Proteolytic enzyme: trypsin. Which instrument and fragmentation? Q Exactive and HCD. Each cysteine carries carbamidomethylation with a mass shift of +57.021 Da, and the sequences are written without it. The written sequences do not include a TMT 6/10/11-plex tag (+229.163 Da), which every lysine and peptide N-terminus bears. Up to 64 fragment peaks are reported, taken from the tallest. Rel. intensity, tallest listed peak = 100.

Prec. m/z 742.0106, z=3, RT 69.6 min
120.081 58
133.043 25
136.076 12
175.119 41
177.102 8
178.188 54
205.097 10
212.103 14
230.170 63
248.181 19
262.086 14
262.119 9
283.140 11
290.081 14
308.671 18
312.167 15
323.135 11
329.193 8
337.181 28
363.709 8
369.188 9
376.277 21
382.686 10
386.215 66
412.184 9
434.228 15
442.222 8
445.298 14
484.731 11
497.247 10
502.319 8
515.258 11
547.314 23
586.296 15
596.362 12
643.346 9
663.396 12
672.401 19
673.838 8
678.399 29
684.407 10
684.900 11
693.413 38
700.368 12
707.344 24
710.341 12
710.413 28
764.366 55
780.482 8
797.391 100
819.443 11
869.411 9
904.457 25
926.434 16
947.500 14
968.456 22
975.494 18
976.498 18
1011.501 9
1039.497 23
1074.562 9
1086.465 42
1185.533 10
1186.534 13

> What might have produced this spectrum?
GM[+15.9949]LCGFGAVCEPNAEGPGR (very strong)

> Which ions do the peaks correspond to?
- 175.119: y1
- 329.193: y3
- 386.215: y4
- 515.258: y5
- 586.296: y6
- 797.391: y8
- 926.434: y9
- 1086.465: y10
- 1185.533: y11
- 434.228: b2
- 547.314: b3
- 707.344: b4
- 764.366: b5
- 968.456: b7
- 1039.497: b8
- 312.167: y3-NH3
- 369.188: y4-NH3
- 497.247: y5-H2O
- 643.346: b4-CH4SO
- 700.368: b5-CH4SO
- 904.457: b7-CH4SO
- 975.494: b8-CH4SO
- 1074.562: b9-CH4SO
- 1011.501: a8
- 177.102: int. GF-CO
- 205.097: int. GF
- 212.103: int. PN
- 262.086: int. CE-CO
- 262.119: int. GFG
- 283.140: int. PNA
- 290.081: int. CE
- 412.184: int. EPNA
- 120.081: F immonium
- 133.043: C(cam) immonium
- 230.170: cleaved tag
- 976.498: b8-CH4SO iso1
- 1186.534: y11 iso1

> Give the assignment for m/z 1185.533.
m/z 1185.533 is y11: the last 11 residues (VCEPNAEGPGR), charge 1+.